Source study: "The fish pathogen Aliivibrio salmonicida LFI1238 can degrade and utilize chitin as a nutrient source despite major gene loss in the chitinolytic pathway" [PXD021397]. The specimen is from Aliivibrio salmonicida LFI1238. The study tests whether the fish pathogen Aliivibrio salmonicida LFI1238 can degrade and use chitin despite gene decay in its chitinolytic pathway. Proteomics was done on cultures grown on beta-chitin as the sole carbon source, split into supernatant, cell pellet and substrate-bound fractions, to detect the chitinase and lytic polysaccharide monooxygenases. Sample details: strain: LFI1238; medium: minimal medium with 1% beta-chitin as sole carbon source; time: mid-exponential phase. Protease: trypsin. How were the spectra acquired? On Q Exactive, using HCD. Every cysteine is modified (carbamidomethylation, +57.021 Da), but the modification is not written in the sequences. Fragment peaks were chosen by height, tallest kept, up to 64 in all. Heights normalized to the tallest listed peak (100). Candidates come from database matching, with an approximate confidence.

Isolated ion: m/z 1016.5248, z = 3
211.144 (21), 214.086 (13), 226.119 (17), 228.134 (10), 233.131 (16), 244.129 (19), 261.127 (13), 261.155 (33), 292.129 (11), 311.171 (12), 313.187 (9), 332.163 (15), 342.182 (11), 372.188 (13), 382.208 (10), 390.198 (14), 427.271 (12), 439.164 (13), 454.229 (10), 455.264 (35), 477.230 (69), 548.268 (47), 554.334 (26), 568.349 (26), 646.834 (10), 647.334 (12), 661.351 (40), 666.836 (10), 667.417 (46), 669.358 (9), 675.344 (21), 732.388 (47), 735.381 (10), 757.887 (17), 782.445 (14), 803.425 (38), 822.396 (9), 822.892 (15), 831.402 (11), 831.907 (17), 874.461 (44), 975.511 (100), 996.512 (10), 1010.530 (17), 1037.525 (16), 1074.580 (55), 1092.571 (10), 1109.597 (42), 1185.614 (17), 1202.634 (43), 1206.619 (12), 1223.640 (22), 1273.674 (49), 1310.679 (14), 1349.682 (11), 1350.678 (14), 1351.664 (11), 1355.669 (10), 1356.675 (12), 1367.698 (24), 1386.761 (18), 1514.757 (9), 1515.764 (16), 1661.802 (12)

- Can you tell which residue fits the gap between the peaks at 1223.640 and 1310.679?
  The residue mass of serine (S) is 87.032, which matches the gap of 87.039.

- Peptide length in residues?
  30 residues.

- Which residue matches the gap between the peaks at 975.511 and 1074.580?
  The distance between the peaks is 99.069, which fits the residue mass of valine (V), 99.068.

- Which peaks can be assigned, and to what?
  y2 +NK 261.16; y3 +E 390.20; y4 +S 477.23; y5 +A 548.27; y6 +L 661.35; y7 +A 732.39; y8 +A 803.43; y9 +A 874.46; y10 +T 975.51; y11 +V 1074.58; y12 +Q 1202.63; y13 +A 1273.67; y14 +I 1386.76; b2 +LP 211.14; b4 +PF 455.26; b5 +L 568.35; b6 +V 667.42; b7 +D 782.45; b10 +NGG 1010.53; b11 +V 1109.60; b12 +N 1223.64; b13 +S 1310.68; b14 +G 1367.70; b15 +F 1514.76; b16 +M[Oxidation] 1661.80; y2-NH3 244.13; y3-H2O 372.19; y12-NH3 1185.61; b11-NH3 1092.57; b12-NH3 1206.62; b14-H2O 1349.68; b14-NH3 1350.68; a4 427.27; internal-QV 228.13; internal-M[Oxidation]I-CO 233.13; internal-M[Oxidation]I 261.13; internal-SGF 292.13; internal-IAQ 313.19; internal-M[Oxidation]IA 332.16; internal-PPF 342.18; internal-SGFM[Oxidation] 439.16; internal-PPFLV 554.33; internal-PPFLVD 669.36; b15 iso1 1515.76

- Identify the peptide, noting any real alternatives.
  LPPFLVDNGGVNSGFM[Oxidation]IAQVTAAALASENK
Estimated confidence: probable, 95%